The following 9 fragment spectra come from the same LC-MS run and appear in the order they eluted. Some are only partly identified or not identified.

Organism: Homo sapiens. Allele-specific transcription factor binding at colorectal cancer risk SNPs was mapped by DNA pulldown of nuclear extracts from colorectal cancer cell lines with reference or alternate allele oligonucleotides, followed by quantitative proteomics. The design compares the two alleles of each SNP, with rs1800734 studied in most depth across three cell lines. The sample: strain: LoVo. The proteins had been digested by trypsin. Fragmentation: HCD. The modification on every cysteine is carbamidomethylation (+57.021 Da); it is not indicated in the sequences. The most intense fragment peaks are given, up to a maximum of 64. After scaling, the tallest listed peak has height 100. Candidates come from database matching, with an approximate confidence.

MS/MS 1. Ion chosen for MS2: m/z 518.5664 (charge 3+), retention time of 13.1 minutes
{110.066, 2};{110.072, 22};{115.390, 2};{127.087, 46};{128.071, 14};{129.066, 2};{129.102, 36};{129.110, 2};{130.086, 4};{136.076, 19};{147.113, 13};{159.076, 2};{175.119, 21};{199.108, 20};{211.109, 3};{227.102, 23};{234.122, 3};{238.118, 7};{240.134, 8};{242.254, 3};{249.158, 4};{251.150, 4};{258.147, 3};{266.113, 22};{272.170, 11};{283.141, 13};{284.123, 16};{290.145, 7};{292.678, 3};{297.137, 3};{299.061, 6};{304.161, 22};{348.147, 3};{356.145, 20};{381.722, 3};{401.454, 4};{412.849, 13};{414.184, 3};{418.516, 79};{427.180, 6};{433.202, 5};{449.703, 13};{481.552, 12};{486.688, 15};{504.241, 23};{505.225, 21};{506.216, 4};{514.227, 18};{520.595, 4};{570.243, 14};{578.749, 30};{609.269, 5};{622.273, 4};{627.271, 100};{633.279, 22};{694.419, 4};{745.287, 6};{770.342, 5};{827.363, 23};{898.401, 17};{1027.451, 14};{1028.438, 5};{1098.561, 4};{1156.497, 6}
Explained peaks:
ion	m/z
y1	175.119
y2	304.161
y3	433.202
y4	504.241
y5	633.279
y6	770.342
y7	827.363
y7++	414.184
y8	898.401
y8++	449.703
y9	1027.451
y9++	514.227
y10	1156.497
y10++	578.749
y11++	627.271
y11+++	418.516
y9-H2O++	505.225
y10-NH3++	570.243
b2-H2O	283.141
b2-NH3	284.123
internal AG	129.066
internal PE-CO	199.108
internal PE	227.102
internal PEE	356.145
internal PEEA	427.180
immonium H	110.072
Peptide call: (carb)-EKPEEAGHEAEER
Conf.: 0.98
Next best: none
Mods: carbamylation on the N-terminus | Theoretical neutral mass: 1552.6754 Da | Explained intensity: 64% | Bonds covered: 11 of 12 | Measured neutral mass: 1552.677 Da

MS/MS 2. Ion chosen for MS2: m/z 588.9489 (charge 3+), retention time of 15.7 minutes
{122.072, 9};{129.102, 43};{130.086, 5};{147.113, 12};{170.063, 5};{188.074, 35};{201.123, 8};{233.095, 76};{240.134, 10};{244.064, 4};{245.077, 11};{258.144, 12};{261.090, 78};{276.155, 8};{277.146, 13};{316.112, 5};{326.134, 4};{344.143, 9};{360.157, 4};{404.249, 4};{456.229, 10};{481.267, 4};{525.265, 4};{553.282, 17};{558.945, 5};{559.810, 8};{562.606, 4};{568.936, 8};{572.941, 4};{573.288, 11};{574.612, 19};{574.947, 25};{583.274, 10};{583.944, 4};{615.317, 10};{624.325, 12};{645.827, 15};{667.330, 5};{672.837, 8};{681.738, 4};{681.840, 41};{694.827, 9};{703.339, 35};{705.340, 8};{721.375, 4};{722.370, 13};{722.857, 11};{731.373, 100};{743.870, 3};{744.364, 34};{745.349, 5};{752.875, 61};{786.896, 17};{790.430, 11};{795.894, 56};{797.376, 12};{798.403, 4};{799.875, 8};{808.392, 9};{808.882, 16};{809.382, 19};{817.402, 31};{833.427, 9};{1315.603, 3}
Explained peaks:
ion	m/z
y1	147.113
y2	276.155
y5	705.340
y6	833.427
y7++	481.267
y10++	645.827
y11++	703.339
y12++	752.875
y13++	817.402
b2	261.090
b3	360.157
b12++	745.349
y1-H2O	129.102
y1-NH3	130.086
y2-H2O	258.144
y11-NH3++	694.827
y12-H2O++	743.870
y12-NH3++	744.364
y13-H2O++	808.392
y13-NH3++	808.882
a2	233.095
precursor-NH3+++	583.274
internal DE	245.077
internal DEA	316.112
internal EVD-H2O	326.134
internal EVD	344.143
y13-NH3++ M+1	809.382
Peptide call: MEVDEAEKKEEK(carb)EK
Conf.: 0.60
Next best: MEVDEAEK(carb)KEEKEK 0.20; (carb)-MEVDEAEKKEEKEK 0.10; MEVDEAEKK(carb)EEKEK 0.10
Too few site-determining ions to place the modification firmly.
Measured neutral mass: 1763.825 Da

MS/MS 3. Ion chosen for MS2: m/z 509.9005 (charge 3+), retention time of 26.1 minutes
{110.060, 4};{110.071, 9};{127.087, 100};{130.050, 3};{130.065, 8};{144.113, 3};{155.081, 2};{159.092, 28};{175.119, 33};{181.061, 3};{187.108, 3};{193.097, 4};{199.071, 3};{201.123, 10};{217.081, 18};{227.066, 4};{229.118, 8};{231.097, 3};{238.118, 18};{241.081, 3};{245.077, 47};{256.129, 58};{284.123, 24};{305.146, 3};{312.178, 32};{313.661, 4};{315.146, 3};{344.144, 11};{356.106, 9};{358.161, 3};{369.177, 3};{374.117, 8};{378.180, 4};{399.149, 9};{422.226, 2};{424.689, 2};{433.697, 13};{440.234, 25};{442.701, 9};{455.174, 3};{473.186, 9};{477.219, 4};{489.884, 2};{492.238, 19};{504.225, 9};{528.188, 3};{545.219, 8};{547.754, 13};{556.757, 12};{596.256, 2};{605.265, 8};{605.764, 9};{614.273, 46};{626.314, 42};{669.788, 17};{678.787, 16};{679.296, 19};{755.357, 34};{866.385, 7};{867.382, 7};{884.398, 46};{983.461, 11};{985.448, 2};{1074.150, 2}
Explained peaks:
ion	m/z
y1	175.119
y2	312.178
y3	440.234
y4	626.314
y4++	313.661
y5	755.357
y5++	378.180
y6	884.398
y6++	442.701
y7	983.461
y7++	492.238
y8++	556.757
y9++	614.273
y10++	678.787
b4	545.219
y3-H2O	422.226
y4-NH3++	305.146
y5-H2O++	369.177
y6-H2O	866.385
y6-NH3	867.382
y6-H2O++	433.697
y8-H2O++	547.754
y9-H2O++	605.265
y9-NH3++	605.764
y10-H2O++	669.788
b2-NH3	284.123
b3-NH3	399.149
b4-NH3	528.188
a1	144.113
precursor-NH3+++	504.225
internal EV-CO	201.123
internal ED-CO	217.081
internal ED-H2O	227.066
internal EV	229.118
internal ED	245.077
internal WQ	315.146
internal DEV	344.144
internal EDE-H2O	356.106
internal EVE	358.161
internal EDE	374.117
internal EDEV	473.186
immonium H	110.071
immonium W	159.092
Peptide call: (carb)-KEDEVEEWQHR
Conf.: 0.99
Next best: none
Mods: carbamylation on the N-terminus | Theoretical neutral mass: 1526.6750 Da | Explained intensity: 72% | Bonds covered: 10 of 10 | Measured neutral mass: 1526.680 Da

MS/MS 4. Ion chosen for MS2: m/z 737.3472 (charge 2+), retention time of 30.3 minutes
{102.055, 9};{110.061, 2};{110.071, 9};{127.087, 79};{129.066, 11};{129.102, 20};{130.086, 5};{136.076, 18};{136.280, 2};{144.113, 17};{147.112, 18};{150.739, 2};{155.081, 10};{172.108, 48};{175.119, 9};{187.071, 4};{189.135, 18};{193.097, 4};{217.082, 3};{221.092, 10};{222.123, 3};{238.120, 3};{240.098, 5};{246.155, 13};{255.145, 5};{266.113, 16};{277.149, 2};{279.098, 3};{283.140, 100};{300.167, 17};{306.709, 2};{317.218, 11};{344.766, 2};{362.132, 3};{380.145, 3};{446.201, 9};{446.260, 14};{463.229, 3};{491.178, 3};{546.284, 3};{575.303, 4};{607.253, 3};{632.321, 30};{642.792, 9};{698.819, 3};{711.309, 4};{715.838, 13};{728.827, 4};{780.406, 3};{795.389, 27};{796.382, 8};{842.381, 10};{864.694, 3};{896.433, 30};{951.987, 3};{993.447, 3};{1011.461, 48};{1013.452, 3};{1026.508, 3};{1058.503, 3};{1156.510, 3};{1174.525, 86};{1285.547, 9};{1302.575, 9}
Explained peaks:
ion	m/z
y1	147.112
y3	317.218
y4	446.260
y5	575.303
y6	632.321
y7	795.389
y8	896.433
y9	1011.461
y10	1174.525
y11	1302.575
b1	172.108
b2	300.167
b3	463.229
y1-H2O	129.102
y1-NH3	130.086
y9-H2O	993.447
y10-H2O	1156.510
y11-NH3	1285.547
y11-H2O++	642.792
b2-NH3	283.140
b3-NH3	446.201
a1	144.113
precursor-NH3++	728.827
internal GE	187.071
internal YG-CO	193.097
internal DT	217.082
internal YG	221.092
internal YD	279.098
internal YDT-H2O	362.132
internal YDT	380.145
immonium E	102.055
immonium Y	136.076
Peptide call: (carb)-KQYDTYGEEGLK
Conf.: 0.99
Next best: none
Mods: carbamylation on the N-terminus | Theoretical neutral mass: 1472.6783 Da | Explained intensity: 69% | Bonds covered: 10 of 11 | Measured neutral mass: 1472.680 Da

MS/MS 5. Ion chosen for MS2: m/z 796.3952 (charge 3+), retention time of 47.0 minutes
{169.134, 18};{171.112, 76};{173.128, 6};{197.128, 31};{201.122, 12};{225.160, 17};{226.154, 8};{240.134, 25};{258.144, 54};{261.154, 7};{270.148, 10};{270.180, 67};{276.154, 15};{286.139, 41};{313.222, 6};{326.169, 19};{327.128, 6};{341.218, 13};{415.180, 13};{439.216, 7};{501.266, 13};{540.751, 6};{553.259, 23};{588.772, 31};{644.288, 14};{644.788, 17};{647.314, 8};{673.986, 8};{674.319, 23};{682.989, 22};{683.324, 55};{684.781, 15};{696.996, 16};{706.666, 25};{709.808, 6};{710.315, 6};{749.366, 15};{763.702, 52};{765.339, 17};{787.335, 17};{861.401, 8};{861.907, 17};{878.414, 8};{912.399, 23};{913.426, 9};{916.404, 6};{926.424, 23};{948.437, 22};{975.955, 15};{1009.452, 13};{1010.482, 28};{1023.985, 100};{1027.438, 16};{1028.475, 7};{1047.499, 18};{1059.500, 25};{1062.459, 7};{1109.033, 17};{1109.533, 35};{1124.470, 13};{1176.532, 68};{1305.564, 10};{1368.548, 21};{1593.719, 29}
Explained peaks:
ion	m/z
y2	276.154
y3	439.216
y4	553.259
y6	765.339
y7	912.399
y8	1027.438
y11	1368.548
y11++	684.781
y13	1593.719
y14++	861.401
y17++	1023.985
y18++	1059.500
y18+++	706.666
y19++	1109.033
b2	171.112
b3	270.180
b4	341.218
y2-H2O	258.144
b19-H2O++	1047.499
a4	313.222
internal PV-CO	169.134
internal PV	197.128
internal KP	226.154
internal PVE	326.169
internal PDN	327.128
y19++ M+1	1109.533
Peptide call: AVVAPVEKPKPEDDFPDNYEK
Conf.: 0.99
Next best: none
Mods: none | Theoretical neutral mass: 2386.1693 Da | Explained intensity: 50% | Bonds covered: 12 of 20 | Measured neutral mass: 2386.164 Da
Likely co-fragmented peptide: DGIEPMWEDEKNK [z=2] - y2 261.154, b3 286.139, b4 415.180, y7 948.437, y9 1176.532, y10 1305.564

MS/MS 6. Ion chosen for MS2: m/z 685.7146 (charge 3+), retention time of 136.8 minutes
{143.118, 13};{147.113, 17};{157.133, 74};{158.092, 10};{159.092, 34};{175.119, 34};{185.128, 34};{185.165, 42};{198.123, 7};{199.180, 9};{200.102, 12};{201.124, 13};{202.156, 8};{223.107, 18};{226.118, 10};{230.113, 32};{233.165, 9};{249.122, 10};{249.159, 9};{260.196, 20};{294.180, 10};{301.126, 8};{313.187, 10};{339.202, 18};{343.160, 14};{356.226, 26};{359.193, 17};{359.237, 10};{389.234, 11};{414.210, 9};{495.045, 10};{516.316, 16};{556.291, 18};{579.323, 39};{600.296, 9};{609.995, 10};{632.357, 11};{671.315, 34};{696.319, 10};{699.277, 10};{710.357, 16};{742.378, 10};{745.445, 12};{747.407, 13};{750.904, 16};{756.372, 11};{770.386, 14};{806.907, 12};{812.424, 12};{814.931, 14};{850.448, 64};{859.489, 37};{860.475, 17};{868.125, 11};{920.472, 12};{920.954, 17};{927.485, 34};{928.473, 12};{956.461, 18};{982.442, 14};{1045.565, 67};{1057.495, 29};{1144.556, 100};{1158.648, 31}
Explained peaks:
ion	m/z
y1	147.113
y2	260.196
y3	389.234
y5	632.357
y6	745.445
y7	859.489
y8	1045.565
y9	1158.648
y12++	750.904
y13++	814.931
y14++	850.448
b3	356.226
b3-NH3	339.202
internal NDL	343.160
internal IWN	414.210
immonium W	159.092
Peptide call: (carb)-ALKAQNDLIWNIKDELK
Conf.: 0.95
Next best: none
Mods: carbamylation on the N-terminus | Theoretical neutral mass: 2054.1160 Da | Explained intensity: 31% | Bonds covered: 11 of 16 | Measured neutral mass: 2054.122 Da

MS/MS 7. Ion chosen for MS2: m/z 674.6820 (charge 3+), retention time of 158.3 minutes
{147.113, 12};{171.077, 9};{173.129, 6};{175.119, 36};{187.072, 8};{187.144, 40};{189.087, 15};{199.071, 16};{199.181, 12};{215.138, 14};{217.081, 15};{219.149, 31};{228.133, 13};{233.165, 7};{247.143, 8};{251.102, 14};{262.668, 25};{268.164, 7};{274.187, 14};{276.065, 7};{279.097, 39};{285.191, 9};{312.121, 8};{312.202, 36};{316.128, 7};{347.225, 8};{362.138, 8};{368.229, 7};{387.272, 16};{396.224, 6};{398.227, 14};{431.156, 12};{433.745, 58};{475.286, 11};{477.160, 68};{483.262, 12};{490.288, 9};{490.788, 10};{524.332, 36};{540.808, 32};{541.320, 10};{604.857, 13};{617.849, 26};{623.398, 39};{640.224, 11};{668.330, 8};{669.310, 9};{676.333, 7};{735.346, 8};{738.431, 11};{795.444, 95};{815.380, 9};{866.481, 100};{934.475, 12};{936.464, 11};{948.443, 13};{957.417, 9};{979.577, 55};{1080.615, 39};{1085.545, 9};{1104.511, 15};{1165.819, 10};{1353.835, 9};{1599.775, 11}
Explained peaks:
ion	m/z
y1	175.119
y2	274.187
y3	387.272
y4	524.332
y4++	262.668
y5	623.398
y5++	312.202
y6	738.431
y7	795.444
y7++	398.227
y8	866.481
y8++	433.745
y9	979.577
y9++	490.288
y10	1080.615
y10++	540.808
y11++	604.857
internal TL-CO	187.144
internal TL	215.138
internal SY	251.102
internal YD	279.097
y9++ M+1	490.788
Peptide call: (carb)-ESYDYLKTLAGDVHIVR
Conf.: 0.60
Next best: ESYDYLK(carb)TLAGDVHIVR 0.40
Too few site-determining ions to place the modification firmly.
Measured neutral mass: 2021.024 Da

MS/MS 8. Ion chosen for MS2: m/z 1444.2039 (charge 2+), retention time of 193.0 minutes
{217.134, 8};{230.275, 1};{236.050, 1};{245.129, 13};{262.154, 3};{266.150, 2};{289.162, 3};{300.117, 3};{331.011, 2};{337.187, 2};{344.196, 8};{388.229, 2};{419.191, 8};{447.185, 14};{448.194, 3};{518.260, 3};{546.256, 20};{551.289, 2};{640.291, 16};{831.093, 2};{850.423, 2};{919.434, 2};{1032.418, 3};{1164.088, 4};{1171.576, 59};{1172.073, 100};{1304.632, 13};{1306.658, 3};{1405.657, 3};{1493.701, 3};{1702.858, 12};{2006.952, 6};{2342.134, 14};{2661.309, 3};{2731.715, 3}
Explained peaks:
ion	m/z
y3	289.162
y4	388.229
y5	551.289
y11	1304.632
y15	1702.858
y22	2342.134
y22++	1171.576
b3	300.117
b4	447.185
b5	546.256
a4	419.191
a5	518.260
internal PF-CO	217.134
internal PF	245.129
internal PPA	266.150
internal PPAA	337.187
internal PFV	344.196
y22++ M+1	1172.073
Peptide call: SDPFVPPAASSEPLSTPWNELNYVGGR
Conf.: 0.90
Next best: none
Mods: none | Theoretical neutral mass: 2886.3824 Da | Explained intensity: 82% | Bonds covered: 8 of 26 | Measured neutral mass: 2886.393 Da

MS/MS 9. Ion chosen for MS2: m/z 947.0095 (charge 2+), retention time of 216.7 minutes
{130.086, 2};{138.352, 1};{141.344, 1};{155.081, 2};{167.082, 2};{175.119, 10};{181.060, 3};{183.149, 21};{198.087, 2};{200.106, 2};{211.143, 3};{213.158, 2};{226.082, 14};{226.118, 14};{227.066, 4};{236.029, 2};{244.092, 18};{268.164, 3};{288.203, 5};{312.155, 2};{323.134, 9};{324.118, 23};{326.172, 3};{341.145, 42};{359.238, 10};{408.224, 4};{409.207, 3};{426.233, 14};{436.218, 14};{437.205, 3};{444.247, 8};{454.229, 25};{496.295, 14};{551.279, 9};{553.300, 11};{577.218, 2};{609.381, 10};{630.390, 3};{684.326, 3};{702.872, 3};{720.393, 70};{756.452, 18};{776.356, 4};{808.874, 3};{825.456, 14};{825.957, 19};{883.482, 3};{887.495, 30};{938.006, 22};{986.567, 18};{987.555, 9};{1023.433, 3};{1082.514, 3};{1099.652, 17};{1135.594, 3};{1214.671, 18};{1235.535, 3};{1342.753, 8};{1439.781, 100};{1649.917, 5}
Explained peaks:
ion	m/z
y1	175.119
y2	288.203
y3	359.238
y4	496.295
y5	609.381
y6	756.452
y7	887.495
y8	986.567
y9	1099.652
y10	1214.671
y12	1439.781
y12++	720.393
y14	1649.917
y14++	825.456
b2	244.092
b3	341.145
b4	454.229
b5	551.279
b2-H2O	226.082
b2-NH3	227.066
b3-H2O	323.134
b3-NH3	324.118
b4-H2O	436.218
b4-NH3	437.205
b7-H2O	776.356
a4	426.233
precursor-H2O++	938.006
internal PL-CO	183.149
internal PL	211.143
internal LV	213.158
internal PQ	226.118
internal DPL	326.172
internal PQDLV	553.300
y14++ M+1	825.957
Peptide call: QDPLPQDLVMFLHALR
Conf.: 0.99
Next best: none
Mods: none | Theoretical neutral mass: 1891.9978 Da | Explained intensity: 88% | Bonds covered: 14 of 15 | Measured neutral mass: 1892.004 Da